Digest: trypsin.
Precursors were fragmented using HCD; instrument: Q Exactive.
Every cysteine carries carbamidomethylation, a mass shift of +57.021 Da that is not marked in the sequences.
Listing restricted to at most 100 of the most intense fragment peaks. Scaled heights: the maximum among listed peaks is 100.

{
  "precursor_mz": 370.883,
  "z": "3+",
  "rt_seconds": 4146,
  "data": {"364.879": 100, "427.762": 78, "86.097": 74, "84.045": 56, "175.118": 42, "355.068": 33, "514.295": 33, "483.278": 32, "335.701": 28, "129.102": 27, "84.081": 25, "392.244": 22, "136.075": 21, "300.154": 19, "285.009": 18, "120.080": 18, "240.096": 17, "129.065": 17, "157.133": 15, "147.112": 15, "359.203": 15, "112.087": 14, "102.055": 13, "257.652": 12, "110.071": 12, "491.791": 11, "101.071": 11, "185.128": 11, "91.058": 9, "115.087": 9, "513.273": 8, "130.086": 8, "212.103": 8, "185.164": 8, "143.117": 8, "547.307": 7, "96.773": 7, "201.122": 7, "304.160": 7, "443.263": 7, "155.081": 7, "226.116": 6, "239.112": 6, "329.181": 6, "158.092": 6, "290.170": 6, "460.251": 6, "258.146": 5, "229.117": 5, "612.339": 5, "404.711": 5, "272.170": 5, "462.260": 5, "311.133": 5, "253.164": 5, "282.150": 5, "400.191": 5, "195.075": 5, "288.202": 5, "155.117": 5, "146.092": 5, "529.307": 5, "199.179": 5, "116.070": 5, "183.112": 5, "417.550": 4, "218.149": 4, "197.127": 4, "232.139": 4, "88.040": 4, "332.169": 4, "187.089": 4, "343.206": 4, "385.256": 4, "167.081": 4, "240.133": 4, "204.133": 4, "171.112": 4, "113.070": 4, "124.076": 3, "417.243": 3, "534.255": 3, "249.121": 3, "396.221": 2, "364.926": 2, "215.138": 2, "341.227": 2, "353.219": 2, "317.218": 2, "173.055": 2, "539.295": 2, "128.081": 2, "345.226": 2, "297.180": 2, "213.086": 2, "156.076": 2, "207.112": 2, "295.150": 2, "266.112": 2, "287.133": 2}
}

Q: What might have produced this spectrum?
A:
* QQALRPIER	very high

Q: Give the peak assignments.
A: 84.05: imm(E-18), 86.10: imm(L/I), 101.07: a1, 102.06: imm(E), 112.09: imm(R-17), 157.13: internal AL-28, 158.09: y1-17, 175.12: y1, 185.13: internal AL, 239.11: b2-18, 240.10: b2-17, 257.65: y4^2, 287.13: y2-17, 290.17: b5-18^2, 304.16: y2, 311.13: b3-17, 335.70: y5^2, 341.23: internal ALR, 364.88: parent-18^3, 392.24: y6^2, 417.24: y3, 427.76: y7^2, 460.25: b8-17^2, 483.28: y8-17^2, 491.79: y8^2, 514.30: y4

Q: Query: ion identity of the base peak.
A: The peak at m/z 364.879 comes from parent-18^3, that is, the whole peptide after loss of water.